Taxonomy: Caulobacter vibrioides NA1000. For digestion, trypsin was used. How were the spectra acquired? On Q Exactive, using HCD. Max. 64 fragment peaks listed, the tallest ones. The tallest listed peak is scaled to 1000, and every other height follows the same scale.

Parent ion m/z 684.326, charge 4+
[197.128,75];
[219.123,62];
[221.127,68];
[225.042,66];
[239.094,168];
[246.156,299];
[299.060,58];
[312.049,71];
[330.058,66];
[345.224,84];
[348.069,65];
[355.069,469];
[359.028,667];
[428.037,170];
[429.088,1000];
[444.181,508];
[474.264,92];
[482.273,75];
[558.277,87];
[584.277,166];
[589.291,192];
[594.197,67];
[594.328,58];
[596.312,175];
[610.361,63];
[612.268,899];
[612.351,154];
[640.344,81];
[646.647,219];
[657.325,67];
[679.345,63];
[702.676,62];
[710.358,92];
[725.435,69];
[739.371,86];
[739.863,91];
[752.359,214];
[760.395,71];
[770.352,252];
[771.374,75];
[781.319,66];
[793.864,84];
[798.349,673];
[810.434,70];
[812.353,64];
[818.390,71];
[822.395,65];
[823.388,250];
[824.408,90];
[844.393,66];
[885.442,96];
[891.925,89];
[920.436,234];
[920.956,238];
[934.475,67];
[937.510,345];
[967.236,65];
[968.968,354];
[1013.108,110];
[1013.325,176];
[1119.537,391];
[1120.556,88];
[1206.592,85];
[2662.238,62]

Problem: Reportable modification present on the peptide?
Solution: Nope.

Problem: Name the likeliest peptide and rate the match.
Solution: RGDDPAWPGPVWGHSPAQAYDEAVR
Confidence: 99%

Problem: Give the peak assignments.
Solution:
345.224,y3
444.181,b4
474.264,y4
584.277,a6
589.291,y5
612.268,b6
752.359,y6
770.352,a7
781.319,b7-17
793.864,y14^2+
798.349,b7
823.388,y7
891.925,y16^2+
920.436,y17^2+
968.968,y18^2+
1119.537,y10

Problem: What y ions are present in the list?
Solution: y3, y4, y5, y6, y7, y10, y14, y16, y17 and y18.